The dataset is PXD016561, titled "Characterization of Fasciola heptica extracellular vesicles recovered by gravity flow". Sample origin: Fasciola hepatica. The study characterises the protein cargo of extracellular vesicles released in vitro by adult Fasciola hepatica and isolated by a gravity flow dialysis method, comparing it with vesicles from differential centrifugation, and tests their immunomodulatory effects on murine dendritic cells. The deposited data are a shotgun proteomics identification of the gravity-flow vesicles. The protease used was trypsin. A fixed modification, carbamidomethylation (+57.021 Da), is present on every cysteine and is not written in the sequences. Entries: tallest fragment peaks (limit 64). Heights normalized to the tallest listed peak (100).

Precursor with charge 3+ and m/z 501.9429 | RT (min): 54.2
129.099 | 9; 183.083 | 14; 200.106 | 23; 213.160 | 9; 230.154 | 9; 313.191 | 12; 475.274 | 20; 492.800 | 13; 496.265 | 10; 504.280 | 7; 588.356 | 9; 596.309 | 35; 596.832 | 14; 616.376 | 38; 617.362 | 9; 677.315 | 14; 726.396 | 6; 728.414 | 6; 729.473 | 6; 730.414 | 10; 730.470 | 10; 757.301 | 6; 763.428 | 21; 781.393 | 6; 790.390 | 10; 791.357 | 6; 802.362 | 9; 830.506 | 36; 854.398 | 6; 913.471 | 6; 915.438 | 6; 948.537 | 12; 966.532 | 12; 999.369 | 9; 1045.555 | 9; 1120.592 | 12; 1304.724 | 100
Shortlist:
  AQLAGDGKGPTLFTK (confidence 90%)
Calculated mass: 1502.8093 Da | Precursor mass error: -1.6 ppm | Share of listed intensity explained: 39% | Bond coverage: 5 of 14 | Species: Fasciola hepatica | Observed mass: 1502.807 Da | Order not shown by the fragments: A1-Q2, G5-D6, G7-K8, G9-K15
Fragment matches: 200.106: b2; 230.154: y2-H2O; 313.191: b3; 496.265: parent-NH3³⁺; 763.428: y7; 781.393: b9-NH3; 948.537: y9; 1045.555: y10-H2O; 1120.592: y11; 1304.724: y13